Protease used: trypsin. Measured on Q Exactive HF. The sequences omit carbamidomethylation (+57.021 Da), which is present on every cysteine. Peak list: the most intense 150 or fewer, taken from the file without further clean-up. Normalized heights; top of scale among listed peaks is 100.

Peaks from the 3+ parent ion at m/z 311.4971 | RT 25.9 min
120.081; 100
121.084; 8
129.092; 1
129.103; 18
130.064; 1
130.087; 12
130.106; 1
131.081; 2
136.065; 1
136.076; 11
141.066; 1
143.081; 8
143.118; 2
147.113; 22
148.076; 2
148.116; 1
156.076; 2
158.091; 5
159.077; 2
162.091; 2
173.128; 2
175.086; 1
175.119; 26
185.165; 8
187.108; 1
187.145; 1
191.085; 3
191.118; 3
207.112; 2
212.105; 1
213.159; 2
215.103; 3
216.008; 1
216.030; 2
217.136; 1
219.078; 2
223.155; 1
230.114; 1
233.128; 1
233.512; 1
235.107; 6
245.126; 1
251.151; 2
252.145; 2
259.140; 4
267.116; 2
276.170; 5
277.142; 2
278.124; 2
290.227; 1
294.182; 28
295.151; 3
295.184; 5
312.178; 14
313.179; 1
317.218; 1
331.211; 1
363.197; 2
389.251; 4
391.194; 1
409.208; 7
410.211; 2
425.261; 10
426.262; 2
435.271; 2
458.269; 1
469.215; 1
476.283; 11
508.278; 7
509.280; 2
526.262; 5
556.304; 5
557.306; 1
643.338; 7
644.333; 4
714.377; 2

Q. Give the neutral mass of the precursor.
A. Computed: 931.469 Da. Method: (m/z − 1.00728) × 3.

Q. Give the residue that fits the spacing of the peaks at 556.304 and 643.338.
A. Gap: 87.034 | Match: serine (S) | Residue mass: 87.032

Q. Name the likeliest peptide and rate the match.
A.
1. FAASMIHR (very high)

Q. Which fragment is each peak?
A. 175.119 -> y(1) +R, 425.261 -> y(3) +IH, 556.304 -> y(4) +M, 643.338 -> y(5) +S, 714.377 -> y(6) +A, 158.091 -> y(1)-NH3, 295.151 -> y(2)-NH3, 191.118 -> a(2), 131.081 -> int(AS-CO), 141.066 -> int(AS-H2O), 143.081 -> int(AA), 159.077 -> int(AS), 212.105 -> int(AAS-H2O), 223.155 -> int(IH-CO), 230.114 -> int(AAS), 251.151 -> int(IH), 120.081 -> F immonium, 121.084 -> F immonium 13C, 426.262 -> y(3) 13C, 557.306 -> y(4) 13C